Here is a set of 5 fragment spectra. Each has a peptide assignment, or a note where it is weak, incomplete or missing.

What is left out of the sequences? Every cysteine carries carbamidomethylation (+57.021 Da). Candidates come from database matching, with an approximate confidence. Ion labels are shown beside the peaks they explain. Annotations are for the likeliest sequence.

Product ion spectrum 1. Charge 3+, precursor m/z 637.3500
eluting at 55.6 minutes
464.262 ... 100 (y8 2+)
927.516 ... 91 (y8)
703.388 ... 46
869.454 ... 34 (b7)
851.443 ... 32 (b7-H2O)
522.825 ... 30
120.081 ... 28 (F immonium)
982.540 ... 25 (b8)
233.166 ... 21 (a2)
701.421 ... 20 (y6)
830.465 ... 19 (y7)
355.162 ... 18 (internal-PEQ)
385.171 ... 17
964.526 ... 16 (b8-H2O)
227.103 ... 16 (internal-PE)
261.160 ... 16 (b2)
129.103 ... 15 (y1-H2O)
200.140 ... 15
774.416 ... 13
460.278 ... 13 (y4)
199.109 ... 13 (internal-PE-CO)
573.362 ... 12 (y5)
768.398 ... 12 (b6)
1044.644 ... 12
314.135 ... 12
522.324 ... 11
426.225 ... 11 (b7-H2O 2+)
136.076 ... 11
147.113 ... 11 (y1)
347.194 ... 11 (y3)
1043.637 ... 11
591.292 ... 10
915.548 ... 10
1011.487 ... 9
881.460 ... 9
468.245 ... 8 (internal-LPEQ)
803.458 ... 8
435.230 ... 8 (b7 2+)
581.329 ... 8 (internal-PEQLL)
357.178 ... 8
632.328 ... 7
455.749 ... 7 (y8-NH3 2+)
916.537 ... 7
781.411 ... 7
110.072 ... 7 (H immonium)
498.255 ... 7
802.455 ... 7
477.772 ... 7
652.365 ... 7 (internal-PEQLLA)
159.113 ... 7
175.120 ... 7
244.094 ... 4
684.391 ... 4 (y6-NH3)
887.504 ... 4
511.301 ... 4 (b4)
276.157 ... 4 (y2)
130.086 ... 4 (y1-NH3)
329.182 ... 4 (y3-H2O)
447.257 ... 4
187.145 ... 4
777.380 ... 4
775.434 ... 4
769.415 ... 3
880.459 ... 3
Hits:
1) FLLHQETLPEQLLAEK at M+1 (90%)
Elemental formula: C88H141N21O26
Intensity explained: 65%

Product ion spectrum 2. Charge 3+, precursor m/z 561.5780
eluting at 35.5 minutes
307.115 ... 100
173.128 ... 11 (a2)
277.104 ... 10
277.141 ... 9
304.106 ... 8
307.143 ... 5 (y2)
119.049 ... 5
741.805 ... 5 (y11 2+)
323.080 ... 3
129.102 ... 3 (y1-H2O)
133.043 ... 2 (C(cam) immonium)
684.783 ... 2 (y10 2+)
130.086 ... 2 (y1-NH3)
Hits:
1) SLNHRYQMGCECK (90%)
Elemental formula: C67H107N23O22S3
Intensity explained: 18%

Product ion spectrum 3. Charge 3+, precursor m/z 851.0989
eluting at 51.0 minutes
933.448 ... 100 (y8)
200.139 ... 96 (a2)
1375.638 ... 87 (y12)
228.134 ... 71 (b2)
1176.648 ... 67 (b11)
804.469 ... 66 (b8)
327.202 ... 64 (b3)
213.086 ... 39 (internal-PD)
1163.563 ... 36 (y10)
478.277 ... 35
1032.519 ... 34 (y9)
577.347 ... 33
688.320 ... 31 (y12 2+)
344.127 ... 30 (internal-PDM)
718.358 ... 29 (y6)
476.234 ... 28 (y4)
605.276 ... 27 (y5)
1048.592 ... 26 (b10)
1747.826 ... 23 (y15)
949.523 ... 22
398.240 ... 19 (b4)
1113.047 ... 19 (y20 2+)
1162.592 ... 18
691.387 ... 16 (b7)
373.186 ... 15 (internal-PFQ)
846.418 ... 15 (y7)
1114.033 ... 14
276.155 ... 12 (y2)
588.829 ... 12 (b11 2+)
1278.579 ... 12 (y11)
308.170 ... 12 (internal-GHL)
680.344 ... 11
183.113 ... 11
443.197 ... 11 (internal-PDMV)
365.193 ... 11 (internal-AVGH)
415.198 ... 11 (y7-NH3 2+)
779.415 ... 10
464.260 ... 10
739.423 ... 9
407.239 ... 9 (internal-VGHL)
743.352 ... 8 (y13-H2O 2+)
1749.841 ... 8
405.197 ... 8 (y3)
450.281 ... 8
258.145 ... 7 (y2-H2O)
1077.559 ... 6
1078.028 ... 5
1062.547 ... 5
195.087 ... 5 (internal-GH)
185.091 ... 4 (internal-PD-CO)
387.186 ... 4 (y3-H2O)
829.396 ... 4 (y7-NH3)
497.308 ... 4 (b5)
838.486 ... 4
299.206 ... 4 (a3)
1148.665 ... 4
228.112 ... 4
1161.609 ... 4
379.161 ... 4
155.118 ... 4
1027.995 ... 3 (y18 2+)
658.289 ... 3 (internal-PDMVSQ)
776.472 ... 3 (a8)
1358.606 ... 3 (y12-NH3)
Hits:
1) NLVAVGHLPFQPDMVSQLEAEEK (99%)
Elemental formula: C113H179N29O36S
Intensity explained: 83%

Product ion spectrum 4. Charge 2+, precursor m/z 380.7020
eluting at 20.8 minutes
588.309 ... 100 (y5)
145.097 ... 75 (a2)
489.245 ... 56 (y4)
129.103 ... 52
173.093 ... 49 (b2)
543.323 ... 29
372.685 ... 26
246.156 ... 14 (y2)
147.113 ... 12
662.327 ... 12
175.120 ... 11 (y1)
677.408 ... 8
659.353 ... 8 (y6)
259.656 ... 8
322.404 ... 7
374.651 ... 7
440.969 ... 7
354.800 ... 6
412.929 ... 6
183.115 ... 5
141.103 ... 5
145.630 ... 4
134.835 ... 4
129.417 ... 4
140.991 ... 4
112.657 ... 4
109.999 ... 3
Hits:
1) TAVNQ[Deamidated]AR (65%)
2) TAVN[Deamidated]QAR (35%)

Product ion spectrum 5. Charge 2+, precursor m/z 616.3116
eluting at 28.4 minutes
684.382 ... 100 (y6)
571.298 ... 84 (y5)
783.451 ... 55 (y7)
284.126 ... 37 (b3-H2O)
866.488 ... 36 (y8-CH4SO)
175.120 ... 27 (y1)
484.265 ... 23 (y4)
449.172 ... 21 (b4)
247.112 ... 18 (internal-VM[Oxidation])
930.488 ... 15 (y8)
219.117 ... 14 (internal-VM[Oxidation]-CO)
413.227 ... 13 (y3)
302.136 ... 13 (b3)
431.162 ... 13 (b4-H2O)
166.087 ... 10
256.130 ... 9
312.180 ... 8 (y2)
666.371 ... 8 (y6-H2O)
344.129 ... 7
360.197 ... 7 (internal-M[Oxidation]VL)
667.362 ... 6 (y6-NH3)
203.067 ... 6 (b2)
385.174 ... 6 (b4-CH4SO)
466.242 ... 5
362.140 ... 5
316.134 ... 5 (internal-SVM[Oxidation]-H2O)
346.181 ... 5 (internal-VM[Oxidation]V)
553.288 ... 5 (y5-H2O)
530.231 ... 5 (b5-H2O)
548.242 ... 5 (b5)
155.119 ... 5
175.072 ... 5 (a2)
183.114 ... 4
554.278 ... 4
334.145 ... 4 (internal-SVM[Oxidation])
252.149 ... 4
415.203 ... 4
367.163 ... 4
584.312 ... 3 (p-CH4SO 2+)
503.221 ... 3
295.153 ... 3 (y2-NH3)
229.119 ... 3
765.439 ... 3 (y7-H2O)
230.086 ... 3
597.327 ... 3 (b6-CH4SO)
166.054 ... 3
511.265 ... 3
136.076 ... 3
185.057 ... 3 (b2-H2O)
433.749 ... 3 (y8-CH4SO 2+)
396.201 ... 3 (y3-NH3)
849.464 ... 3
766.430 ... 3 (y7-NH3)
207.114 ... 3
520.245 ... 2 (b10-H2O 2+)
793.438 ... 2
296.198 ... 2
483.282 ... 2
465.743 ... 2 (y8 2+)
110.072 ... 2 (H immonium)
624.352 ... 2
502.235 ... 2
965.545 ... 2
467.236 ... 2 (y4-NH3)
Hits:
1) DSVM[Oxidation]VLSATHR (99%)
Elemental formula: C50H86N16O18S
Intensity explained: 86%

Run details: The sample originates from Homo sapiens. Enzyme used for proteolysis: trypsin. Fragmentation mode: HCD.